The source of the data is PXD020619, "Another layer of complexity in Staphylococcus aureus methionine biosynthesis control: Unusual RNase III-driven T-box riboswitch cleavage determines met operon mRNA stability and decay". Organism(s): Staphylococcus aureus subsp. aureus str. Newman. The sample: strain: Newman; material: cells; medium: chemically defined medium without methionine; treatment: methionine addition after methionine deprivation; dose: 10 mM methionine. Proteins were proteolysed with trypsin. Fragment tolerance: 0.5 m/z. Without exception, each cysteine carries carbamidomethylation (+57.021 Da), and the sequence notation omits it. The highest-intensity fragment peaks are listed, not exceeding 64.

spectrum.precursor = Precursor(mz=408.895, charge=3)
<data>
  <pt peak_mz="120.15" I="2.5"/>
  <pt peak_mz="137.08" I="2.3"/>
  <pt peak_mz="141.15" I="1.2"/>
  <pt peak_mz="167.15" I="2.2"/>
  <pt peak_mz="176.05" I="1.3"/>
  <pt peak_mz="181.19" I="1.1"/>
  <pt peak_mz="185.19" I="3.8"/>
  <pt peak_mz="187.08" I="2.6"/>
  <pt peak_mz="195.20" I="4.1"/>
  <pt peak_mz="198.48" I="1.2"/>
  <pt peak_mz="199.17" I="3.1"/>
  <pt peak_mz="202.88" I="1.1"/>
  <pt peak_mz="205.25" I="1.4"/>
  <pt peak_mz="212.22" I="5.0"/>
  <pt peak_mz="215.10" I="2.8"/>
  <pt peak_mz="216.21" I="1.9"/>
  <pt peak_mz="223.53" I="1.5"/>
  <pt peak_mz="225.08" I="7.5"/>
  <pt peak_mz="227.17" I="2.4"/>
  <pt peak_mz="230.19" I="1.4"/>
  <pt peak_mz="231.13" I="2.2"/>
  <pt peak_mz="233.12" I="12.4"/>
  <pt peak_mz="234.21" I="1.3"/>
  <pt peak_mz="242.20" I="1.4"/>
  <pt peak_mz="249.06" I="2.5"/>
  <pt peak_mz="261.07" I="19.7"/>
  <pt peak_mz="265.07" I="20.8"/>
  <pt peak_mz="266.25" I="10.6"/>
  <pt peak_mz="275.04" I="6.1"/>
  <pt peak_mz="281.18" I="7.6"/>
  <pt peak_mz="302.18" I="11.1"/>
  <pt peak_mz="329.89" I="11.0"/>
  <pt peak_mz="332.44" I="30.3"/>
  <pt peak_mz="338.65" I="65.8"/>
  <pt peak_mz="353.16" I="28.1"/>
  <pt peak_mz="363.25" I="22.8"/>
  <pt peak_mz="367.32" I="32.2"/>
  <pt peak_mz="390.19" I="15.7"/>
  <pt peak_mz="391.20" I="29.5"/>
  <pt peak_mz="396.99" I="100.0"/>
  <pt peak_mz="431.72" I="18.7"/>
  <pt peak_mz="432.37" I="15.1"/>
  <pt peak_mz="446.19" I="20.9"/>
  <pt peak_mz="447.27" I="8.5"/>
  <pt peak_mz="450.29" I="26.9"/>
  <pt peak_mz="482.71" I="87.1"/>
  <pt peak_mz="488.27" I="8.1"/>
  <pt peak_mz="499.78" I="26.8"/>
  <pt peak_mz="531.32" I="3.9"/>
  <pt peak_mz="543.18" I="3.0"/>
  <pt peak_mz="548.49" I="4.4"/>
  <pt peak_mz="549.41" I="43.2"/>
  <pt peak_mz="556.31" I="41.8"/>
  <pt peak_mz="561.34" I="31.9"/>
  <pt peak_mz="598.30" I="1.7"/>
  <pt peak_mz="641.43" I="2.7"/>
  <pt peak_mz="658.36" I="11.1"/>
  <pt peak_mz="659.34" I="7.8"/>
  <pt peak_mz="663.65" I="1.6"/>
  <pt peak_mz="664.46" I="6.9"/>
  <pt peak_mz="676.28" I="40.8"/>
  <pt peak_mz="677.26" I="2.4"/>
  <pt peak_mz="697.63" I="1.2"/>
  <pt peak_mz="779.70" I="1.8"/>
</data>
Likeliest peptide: K(+8)LISVDDNFR(+10)
Confidence in the match: 99%
Modified residues: a heavy SILAC label on K1 and a heavy SILAC label on R10
Formula: C41[13C]12H87N9[15N]6O17
Monoisotopic mass: 1223.6629 Da
Cleavages seen: 7 of 9
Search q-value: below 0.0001
Source protein: Signal transduction protein TRAP (traP, Q7A2Q4)
Protein positions: 86-95
Residues the ladder does not order: K1-L2, N8-F9
Identified fragments:
y5++ 338.65
b5 549.41
y5 676.28
y4 561.34
b4 450.29
b3 363.25
y3 446.19
y7++ 431.72
b7++ 390.19
b2-NH3 233.12
y8++ 488.27
y4++ 281.18
b6 664.46
y1 185.19
y4-H2O 543.18
immonium F 120.15
y5 13C 677.26
y1-H2O 167.15